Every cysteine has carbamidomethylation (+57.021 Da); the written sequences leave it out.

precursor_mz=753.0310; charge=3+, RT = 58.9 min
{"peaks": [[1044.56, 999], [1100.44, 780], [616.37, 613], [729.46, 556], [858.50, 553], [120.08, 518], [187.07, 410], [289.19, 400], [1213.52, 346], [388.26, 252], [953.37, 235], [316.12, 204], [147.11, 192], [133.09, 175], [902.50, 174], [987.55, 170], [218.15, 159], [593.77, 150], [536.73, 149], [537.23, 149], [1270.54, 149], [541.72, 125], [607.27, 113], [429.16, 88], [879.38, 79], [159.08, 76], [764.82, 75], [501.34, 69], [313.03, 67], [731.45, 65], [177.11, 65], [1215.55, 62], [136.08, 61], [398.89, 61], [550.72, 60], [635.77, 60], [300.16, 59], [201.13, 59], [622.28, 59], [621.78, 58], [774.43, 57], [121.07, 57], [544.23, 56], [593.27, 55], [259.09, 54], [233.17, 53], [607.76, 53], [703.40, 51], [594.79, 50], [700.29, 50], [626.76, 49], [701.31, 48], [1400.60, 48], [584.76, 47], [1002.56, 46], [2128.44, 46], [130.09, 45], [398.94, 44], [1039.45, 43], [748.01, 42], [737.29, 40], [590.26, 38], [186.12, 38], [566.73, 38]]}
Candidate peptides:
1) SSFYHDTDFLGEELDIVAAK (0.99)
Calculated monoisotopic mass: 2256.0586 Da
Explained intensity: 76%
Cleavages seen: 13 of 19
Taxon: Homo sapiens
Measured neutral mass: 2256.071 Da
Fragment matches: 120.08 [immonium F], 130.09 [y1-NH3], 136.08 [immonium Y], 147.11 [y1], 159.08 [GE-CO internal], 187.07 [GE internal], 201.13 [y2-NH3], 218.15 [y2], 259.09 [EE internal], 289.19 [y3], 300.16 [LGE internal], 316.12 [GEE internal], 388.26 [y4], 501.34 [y5], 541.72 [b9-H2O++], 550.72 [b9++], 607.27 [b10++], 616.37 [y6], 635.77 [b11++], 700.29 [b12++], 729.46 [y7], 737.29 [b6], 764.82 [b13++], 858.50 [y8], 953.37 [b8], 987.55 [y9], 1044.56 [y10], 1100.44 [b9], 1213.52 [b10], 1270.54 [b11]

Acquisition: The biological source of the sample is Homo sapiens. Peptides were fragmented with HCD.